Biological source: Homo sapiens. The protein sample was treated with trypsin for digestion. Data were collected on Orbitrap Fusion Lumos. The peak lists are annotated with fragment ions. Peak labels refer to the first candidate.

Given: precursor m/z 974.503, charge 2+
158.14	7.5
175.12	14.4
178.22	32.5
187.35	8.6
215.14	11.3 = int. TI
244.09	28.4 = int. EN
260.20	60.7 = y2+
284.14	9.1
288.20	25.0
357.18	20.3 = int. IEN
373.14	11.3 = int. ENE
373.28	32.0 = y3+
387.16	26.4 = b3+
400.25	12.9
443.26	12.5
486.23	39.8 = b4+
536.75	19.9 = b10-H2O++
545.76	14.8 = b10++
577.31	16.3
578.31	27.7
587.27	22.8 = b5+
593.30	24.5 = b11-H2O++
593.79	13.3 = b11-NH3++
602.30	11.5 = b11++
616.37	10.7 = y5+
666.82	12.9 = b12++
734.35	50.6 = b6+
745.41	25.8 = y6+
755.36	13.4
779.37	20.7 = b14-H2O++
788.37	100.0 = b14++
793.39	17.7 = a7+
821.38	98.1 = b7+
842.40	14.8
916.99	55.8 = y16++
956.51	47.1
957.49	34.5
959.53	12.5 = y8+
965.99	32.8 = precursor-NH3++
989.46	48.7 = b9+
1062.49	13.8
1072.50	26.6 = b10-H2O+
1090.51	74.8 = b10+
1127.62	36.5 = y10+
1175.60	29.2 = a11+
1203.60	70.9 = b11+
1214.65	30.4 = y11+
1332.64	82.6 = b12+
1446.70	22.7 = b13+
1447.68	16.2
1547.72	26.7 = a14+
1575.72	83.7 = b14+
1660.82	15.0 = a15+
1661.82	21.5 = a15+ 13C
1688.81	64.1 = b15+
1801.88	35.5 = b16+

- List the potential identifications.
  DRDVTFSPATIENELIK
P(correct): 0.99
Other contenders: none in contention

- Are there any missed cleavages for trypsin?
  Yes, 1: after R2.